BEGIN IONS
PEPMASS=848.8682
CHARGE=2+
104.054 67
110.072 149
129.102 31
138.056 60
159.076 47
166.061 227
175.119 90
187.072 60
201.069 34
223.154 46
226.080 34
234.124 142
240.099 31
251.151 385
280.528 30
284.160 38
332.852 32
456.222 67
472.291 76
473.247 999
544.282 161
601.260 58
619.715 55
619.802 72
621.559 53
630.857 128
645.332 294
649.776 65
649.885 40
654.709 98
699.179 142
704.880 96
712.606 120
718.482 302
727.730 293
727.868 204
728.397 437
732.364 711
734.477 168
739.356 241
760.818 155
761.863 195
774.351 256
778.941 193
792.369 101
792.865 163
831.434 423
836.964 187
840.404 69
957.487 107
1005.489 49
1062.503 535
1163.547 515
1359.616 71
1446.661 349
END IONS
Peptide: GEMSETGC[+71.0371]VSTAPGGSR
Confidence in the match: 75%
Alternative assignments: none of these, 25%
Peak assignments: y1 +R (175.119) | y5 (473.247) | y6 +A (544.282) | y7 +T (645.332) | y8 +S (732.364) | y9 +V (831.434) | y11 +GC[+71.0371] (1062.503) | y12 +T (1163.547) | b2 +GE (187.072) | y5-NH3 (456.222) | a2 (159.076) | imm. M (104.054)

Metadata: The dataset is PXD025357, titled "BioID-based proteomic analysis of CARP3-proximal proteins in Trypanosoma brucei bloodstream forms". Organism: Trypanosoma brucei. Recorded for this sample: material: cells; time: bloodstream form. Proteins were proteolysed with trypsin. Data acquired on Q Exactive. Fragments with a clear isotope pattern were recalculated as singly charged ions.